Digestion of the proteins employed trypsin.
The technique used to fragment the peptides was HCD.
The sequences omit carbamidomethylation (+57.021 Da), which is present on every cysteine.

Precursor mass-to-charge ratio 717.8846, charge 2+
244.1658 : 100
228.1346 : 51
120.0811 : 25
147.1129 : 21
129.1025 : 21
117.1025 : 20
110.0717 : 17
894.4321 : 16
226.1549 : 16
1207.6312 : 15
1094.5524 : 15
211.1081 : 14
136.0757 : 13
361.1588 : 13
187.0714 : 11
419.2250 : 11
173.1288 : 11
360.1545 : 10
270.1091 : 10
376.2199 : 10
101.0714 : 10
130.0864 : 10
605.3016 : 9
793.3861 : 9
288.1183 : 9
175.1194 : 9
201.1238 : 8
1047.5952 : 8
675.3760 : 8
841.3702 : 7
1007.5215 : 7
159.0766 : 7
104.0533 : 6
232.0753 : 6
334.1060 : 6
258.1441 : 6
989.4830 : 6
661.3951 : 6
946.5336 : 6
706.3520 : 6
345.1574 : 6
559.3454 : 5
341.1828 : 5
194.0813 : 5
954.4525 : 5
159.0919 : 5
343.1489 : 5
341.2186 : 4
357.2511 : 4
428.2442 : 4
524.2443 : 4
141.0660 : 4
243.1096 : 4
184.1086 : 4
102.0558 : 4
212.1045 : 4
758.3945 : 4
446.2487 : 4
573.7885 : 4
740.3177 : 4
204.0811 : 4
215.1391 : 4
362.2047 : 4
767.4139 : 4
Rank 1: VQLSLTSTWGSQK
Assignment confidence: very high, 99%
Modifications: none | Monoisotopic mass: 1433.7514 Da | Bonds covered: 10 of 12 | Measured neutral mass: 1433.755 Da | Order not fixed by the main ion series: V1-Q2, S11-Q12
Fragment assignments: {"101.0714": "immonium Q", "129.1025": "y1-H2O+", "130.0864": "y1-NH3+", "147.1129": "y1+", "159.0919": "immonium W", "211.1081": "b2-NH3+", "228.1346": "b2+", "258.1441": "y2-NH3+", "341.2186": "b3+", "345.1574": "internal-TWG", "362.2047": "y3+", "419.2250": "y4+", "605.3016": "y5+", "706.3520": "y6+", "793.3861": "y7+", "894.4321": "y8+", "1007.5215": "y9+", "1094.5524": "y10+", "1207.6312": "y11+"}